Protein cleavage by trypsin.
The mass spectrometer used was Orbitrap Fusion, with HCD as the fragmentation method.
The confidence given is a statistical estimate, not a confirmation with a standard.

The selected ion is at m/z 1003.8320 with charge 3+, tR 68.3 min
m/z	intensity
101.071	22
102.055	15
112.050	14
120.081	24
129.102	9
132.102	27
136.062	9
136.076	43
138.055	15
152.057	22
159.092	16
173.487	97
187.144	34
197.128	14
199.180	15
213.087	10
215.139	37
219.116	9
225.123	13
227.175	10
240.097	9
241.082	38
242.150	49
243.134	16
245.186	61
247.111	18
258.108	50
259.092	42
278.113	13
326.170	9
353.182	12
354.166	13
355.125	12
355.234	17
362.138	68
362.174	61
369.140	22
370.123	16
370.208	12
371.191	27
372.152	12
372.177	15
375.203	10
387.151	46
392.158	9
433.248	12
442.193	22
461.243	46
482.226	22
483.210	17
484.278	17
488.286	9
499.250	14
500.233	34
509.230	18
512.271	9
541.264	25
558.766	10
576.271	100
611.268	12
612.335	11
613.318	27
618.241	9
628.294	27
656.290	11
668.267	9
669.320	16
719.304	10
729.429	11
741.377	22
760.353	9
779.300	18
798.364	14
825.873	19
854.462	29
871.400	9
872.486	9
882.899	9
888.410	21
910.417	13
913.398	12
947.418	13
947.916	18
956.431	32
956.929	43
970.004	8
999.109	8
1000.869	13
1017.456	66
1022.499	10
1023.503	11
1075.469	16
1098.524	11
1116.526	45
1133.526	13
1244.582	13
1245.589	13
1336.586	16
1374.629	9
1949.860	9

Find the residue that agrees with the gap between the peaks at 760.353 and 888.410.
The two peaks differ by 128.057; this matches glutamine (Q), residue mass 128.059.

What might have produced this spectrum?
TLM[+15.9949]VDPSQEVQENYNFLLQLQEELL
Reliability: high

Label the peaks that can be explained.
101.071 -> imm. Q, 102.055 -> imm. E, 120.081 -> imm. F, 132.102 -> y1, 136.076 -> imm. Y, 187.144 -> a2, 197.128 -> b2-H2O, 215.139 -> b2, 227.175 -> y2-H2O, 245.186 -> y2, 353.182 -> int. LQE-H2O, 354.166 -> int. EEL-H2O, 355.234 -> int. LLQ, 362.138 -> int. M[+15.9949]VD, 362.174 -> b3, 369.140 -> int. QEE-H2O, 370.208 -> int. QLQ, 371.191 -> int. LQE, 372.152 -> int. QEN, 372.177 -> int. EEL, 375.203 -> int. NFL, 387.151 -> int. QEE, 392.158 -> int. NYN, 433.248 -> a4, 442.193 -> int. PSQE, 461.243 -> b4, 488.286 -> int. NFLL, 499.250 -> int. QLQE, 500.233 -> int. LQEE, 512.271 -> b5-CH4SO, 541.264 -> int. PSQEV, 576.271 -> b5, 613.318 -> y5-H2O, 669.320 -> int. PSQEVQ, 760.353 -> b7, 854.462 -> y7-H2O, 888.410 -> b8, 1017.456 -> b9, 1098.524 -> b10-H2O, 1116.526 -> b10, 1244.582 -> b11, 1245.589 -> b11+i

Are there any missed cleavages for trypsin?
No missed cleavages.

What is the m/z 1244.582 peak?
That's b11 at m/z 1244.582, in other words the first 11 residues (TLMVDPSQEVQ), charge 1+.

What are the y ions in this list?
y1 and y2.